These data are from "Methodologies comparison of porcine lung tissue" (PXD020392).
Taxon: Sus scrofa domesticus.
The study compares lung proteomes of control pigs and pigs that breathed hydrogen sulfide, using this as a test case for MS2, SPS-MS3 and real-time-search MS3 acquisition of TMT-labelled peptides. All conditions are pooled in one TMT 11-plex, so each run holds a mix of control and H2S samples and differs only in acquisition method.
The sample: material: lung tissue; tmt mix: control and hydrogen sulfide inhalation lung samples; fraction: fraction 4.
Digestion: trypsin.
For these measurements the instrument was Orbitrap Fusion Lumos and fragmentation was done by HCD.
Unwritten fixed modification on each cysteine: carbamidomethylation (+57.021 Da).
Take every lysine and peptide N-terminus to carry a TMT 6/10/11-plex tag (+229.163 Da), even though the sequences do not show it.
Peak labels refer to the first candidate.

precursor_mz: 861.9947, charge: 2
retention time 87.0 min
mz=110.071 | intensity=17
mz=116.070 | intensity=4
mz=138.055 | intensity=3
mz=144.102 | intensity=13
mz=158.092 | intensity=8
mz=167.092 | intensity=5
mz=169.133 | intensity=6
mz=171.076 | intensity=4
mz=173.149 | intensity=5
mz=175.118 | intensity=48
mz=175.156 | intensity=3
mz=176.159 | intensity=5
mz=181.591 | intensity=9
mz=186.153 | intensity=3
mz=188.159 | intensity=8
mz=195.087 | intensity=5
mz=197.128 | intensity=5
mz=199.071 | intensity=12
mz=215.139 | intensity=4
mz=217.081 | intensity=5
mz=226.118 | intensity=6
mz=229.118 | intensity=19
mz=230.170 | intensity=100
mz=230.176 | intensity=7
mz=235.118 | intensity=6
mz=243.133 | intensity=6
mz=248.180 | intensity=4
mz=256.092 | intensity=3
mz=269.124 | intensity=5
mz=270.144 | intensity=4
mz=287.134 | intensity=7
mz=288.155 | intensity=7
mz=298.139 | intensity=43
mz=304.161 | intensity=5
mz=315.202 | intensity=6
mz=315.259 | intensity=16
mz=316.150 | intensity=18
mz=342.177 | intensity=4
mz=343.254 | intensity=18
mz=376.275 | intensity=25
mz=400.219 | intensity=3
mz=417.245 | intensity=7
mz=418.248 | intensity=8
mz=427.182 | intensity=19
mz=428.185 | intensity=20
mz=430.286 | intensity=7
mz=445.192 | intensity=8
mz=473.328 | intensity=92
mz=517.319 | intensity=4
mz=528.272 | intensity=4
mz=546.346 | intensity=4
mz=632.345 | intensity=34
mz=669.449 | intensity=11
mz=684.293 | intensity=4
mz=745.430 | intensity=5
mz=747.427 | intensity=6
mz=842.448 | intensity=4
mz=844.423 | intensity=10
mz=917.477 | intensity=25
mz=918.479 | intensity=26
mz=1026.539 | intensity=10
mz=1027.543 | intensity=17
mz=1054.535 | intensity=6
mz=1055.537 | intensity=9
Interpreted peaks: [(376.275, "y1"), (473.328, "y2"), (669.449, "y4"), (343.254, "b1"), (430.286, "b2"), (517.319, "b3"), (632.345, "b4"), (745.430, "b5"), (917.477, "b7"), (1054.535, "b8"), (842.448, "b6-H2O"), (315.259, "a1"), (1026.539, "a8"), (298.139, "internal SDL-H2O"), (316.150, "internal SDL"), (110.071, "imm(H)"), (230.170, "whole tag"), (918.479, "b7 M+1")]
Likeliest peptide: ISSDLDGHPVPK
How sure: 0.99
Elemental formula: C71[13C]8H129N17[15N]2O23; Theoretical neutral mass: 1721.9718 Da; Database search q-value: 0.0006; Order not fixed by the main ion series: D6-G7, P9-V10